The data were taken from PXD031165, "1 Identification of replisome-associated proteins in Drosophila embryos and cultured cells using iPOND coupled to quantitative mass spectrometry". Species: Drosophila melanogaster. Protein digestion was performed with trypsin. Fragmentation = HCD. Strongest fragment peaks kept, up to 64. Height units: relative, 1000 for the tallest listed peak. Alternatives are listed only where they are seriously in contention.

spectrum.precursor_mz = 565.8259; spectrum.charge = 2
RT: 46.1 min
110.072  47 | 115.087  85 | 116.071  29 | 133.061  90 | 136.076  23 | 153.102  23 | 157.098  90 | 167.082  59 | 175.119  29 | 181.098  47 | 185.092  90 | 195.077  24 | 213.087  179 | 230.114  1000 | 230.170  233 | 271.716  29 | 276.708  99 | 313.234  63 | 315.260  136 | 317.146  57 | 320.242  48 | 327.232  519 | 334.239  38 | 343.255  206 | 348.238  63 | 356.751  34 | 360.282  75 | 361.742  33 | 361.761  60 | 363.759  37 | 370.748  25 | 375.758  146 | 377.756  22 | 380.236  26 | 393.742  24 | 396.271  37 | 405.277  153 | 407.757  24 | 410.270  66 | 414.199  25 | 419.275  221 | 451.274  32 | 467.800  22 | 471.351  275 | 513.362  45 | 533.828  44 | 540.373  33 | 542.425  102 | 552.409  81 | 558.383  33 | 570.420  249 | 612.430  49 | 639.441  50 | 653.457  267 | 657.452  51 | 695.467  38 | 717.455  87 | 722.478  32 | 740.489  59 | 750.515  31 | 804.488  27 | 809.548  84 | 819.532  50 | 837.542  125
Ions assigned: 230.114 -> y2, 471.351 -> b2, 653.457 -> b4-64, 570.420 -> b3, 230.170 -> cleaved tag, 213.087 -> y2-17, 837.542 -> b6-64, 542.425 -> a3, 133.061 -> y1, 717.455 -> b4, 552.409 -> b3-18, 317.146 -> y3, 533.828 -> prec-64^2, 451.274 -> b6^2, 414.199 -> y4, 407.757 -> b5^2
Best hit: IK[TMT6plex]VM[Oxidation]PSPN, probability 0.99
Chemical formula: C47[13C]4H88N11[15N]O14S
Theoretical neutral mass: 1129.6368 Da
Intensity explained: 46%
Cleavages seen: 6 of 7
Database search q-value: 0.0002
Organism: Drosophila melanogaster
Precursor neutral mass: 1129.637 Da
Stretches of unproven order: I1-K2